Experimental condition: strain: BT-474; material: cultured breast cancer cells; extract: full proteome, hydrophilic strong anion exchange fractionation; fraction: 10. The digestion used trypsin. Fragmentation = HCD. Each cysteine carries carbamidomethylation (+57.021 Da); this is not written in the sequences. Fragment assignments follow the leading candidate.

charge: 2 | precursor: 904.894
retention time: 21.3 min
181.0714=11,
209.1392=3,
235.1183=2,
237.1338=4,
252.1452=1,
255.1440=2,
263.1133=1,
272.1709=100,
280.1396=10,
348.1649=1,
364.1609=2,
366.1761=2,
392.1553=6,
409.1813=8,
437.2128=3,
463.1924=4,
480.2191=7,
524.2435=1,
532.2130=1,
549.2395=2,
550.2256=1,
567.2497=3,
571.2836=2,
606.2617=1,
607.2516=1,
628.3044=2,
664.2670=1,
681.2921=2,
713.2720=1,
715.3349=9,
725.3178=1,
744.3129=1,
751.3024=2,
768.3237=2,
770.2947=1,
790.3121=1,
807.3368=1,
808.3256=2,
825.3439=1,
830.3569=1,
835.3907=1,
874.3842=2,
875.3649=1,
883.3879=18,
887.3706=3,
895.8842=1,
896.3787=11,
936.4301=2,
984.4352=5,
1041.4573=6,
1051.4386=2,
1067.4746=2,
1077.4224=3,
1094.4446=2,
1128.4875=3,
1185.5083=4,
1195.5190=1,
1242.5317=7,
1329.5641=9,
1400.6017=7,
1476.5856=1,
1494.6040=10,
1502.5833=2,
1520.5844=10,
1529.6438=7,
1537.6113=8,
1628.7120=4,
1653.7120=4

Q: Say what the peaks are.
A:
y2: 272.17
b1: 181.07
precursor-NH3++: 896.38
b2: 280.14
y7: 715.33
y15: 1329.56
b17: 1537.61
b3: 409.18
y17: 1529.64
y14: 1242.53
y16: 1400.60
b4: 480.22
y11: 1041.46
y10: 984.44
y18: 1628.71
y13: 1185.51
b5: 567.25
y12: 1128.49
y6: 628.30
b8: 768.32
b7: 681.29
y5: 571.28
b12: 1094.44
b5-H2O: 549.24
y2-NH3: 255.14
b6-H2O: 606.26
precursor-H2O++: 895.88
b9-H2O: 807.34
b9: 825.34
a2: 252.15
y8: 830.36

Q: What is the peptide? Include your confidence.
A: [Carbamyl]-HVEASGGSGPGDSGPSDPR (0.99)